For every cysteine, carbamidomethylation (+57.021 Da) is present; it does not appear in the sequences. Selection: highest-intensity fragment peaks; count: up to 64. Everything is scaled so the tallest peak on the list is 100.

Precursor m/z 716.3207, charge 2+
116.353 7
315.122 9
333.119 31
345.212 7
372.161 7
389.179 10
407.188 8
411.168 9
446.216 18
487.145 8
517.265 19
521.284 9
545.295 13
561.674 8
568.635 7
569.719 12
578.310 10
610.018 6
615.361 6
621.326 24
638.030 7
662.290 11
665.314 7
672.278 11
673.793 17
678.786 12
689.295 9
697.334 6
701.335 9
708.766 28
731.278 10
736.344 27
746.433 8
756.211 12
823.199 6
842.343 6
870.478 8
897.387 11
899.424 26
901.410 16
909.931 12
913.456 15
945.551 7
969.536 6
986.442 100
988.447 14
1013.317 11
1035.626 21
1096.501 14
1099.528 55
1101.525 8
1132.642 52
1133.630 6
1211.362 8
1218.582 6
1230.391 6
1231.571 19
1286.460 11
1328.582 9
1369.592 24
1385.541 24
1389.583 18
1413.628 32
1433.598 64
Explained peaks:
407.188: y3 +MEK
621.326: y5 +TL
736.344: y6 +D
899.424: y7 +Y
986.442: y8 +S
1099.528: y9 +I
333.119: b3 +NSM
389.179: y3-H2O
Candidates, best first:
- NSMISYDTLMEK (confidence 0.99)
Calculated monoisotopic mass: 1430.6422 Da
Error: -10.7 ppm
Explained intensity: 28%
Bonds covered: 6 of 11
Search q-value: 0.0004
Protein: ABC transporter domain-containing protein (PDIGIT_LOCUS12746, A0A9W4UP63)
Protein positions: 887-898
Specificity: one end was not made by the enzyme
Residues the ladder does not order: N1-M3, T8-L9, M10-K12

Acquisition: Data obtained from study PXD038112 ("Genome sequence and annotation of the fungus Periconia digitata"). Organism of origin: Periconia digitata. Conditions of this sample: strain: Y3 (CNCM I-4278); material: mycelium. Peptides were produced with trypsin as the protease. MS used: timsTOF Pro.